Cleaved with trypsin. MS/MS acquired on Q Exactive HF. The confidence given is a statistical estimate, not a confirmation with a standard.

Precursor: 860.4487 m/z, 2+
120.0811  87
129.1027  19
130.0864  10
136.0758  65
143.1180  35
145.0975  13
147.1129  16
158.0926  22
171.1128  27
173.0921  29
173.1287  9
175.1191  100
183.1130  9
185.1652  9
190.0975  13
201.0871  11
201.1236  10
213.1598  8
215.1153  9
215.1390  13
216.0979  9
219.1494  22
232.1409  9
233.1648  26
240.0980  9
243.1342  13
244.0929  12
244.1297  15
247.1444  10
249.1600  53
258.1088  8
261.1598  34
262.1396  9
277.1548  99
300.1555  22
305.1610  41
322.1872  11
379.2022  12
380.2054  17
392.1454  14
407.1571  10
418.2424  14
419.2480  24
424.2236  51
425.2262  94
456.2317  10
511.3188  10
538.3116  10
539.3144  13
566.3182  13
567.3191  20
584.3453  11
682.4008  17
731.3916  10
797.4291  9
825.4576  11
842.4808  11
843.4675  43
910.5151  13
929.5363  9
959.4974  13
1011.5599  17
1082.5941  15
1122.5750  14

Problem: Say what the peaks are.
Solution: 175.1191 y1 +R | 232.1409 y2 +G | 456.2317 y4 +SH | 682.4008 y6 +LI | 797.4291 y7 +D | 910.5151 y8 +L | 1011.5599 y9 +T | 1082.5941 y10 +A | 247.1444 b2 +VF | 158.0926 y1-NH3 | 215.1153 y2-NH3 | 219.1494 a2 | 392.1454 int FED | 120.0811 Imm-F

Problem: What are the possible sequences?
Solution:
#1 VFEDFATLDLISHGR, probability 0.90

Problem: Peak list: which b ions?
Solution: b2.

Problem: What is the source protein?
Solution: Luciferase (QU38_14100, A0AA40JJA9), residues 102 to 116; number of other genes with the same peptide: 5.

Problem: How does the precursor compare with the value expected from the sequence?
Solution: Error +11.7 ppm vs. calculated m/z 860.4387.

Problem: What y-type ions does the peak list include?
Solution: y1, y2, y4, y6, y7, y8, y9 and y10.